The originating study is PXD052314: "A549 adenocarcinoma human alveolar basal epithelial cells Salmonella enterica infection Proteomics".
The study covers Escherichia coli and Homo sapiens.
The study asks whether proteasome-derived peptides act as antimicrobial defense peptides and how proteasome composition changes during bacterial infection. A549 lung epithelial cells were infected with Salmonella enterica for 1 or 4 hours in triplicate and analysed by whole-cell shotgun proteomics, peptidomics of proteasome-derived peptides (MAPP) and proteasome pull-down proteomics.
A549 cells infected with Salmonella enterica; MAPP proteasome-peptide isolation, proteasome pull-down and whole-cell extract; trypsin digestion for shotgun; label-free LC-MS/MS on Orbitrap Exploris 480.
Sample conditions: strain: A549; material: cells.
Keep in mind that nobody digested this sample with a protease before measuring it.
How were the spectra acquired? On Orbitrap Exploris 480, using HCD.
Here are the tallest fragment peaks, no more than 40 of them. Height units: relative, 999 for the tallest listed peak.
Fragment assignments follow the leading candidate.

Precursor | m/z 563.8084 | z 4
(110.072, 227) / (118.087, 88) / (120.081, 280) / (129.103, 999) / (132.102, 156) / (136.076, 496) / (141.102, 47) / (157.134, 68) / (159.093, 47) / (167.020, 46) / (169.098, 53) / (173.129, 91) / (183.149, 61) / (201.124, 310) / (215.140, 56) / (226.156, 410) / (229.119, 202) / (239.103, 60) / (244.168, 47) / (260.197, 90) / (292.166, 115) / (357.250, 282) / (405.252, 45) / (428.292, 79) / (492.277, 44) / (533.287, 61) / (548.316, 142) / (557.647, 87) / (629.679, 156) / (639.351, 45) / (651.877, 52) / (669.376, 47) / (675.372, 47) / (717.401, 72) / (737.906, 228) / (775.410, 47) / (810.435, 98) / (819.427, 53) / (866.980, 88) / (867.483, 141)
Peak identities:
y1 +I	132.102
y2 +K	260.197
y3 +P	357.250
y4 +A	428.292
y11^2	651.877
y12^2 +M	717.401
y14^2 +AD	810.435
y15^2 +I	866.980
y17^3 +YK	675.372
b2 +VE	229.119
b7	819.427
a2	201.124
AP-CO internal	141.102
AP internal	169.098
PK internal	226.156
YK internal	292.166
YKI internal	405.252
Imm-H	110.072
Imm-Y	136.076
y15^2 iso1	867.483
Sequence: VEYKIADMGHLKYYLAPKI
Estimated probability: 0.99
Modifications: none | Elemental formula: C107H166N24O27S | Calculated monoisotopic mass: 2251.2075 Da | Mass error: -1.3 ppm | Observed mass: 2251.204 Da | Residues whose order the peaks leave open: V1-E2, Y3-K4, A6-D7, G9-L15